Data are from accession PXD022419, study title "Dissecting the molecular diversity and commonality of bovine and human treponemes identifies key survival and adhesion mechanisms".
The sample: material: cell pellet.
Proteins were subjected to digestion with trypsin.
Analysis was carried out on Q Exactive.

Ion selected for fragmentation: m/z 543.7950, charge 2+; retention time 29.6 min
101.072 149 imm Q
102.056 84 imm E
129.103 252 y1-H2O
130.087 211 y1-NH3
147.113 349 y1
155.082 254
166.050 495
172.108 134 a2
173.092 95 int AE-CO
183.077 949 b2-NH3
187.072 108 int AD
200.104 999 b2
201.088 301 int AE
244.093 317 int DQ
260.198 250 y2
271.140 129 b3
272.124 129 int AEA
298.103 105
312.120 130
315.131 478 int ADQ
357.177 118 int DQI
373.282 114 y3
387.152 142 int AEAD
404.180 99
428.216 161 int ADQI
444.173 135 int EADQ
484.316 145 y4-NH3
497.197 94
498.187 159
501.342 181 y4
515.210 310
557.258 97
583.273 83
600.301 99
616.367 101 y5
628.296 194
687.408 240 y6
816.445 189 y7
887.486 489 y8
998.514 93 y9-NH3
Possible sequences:
  AQAEADQIIK (99%)
Modifications: none
Error: +3.5 ppm
Protein match: Flagellar assembly protein FliH (fliH, A0A0B7GVY6)
Position in protein: 71-80
Observed mass: 1085.575 Da
Order taken from the database: A1-Q2